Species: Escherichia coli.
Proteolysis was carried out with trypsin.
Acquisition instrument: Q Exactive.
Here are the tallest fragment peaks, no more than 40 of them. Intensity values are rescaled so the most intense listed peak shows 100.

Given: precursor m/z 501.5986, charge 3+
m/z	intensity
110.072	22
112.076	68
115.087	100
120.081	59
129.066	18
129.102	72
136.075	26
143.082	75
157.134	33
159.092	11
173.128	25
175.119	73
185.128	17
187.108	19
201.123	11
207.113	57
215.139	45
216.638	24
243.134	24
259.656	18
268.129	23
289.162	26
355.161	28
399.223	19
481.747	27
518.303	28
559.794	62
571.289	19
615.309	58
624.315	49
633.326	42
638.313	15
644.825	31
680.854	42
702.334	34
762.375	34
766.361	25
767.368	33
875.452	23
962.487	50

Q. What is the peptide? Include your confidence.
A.
1. AALEK(fo)SLEDTKNR: good

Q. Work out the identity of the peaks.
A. a2+ 115.09, b2+ 143.08, AL-CO internal 157.13, SL-CO internal 173.13, y1+ 175.12, AL internal 185.13, SL internal 201.12, LE-CO internal 215.14, LE internal 243.13, y4++ 259.66, y2+ 289.16, LEK(fo) internal 399.22, y8++ 481.75, y4+ 518.30, y9++ 559.79, y10++ 624.32, y5+ 633.33, y11++ 680.85, y6+ 762.38, y7+ 875.45, y8+ 962.49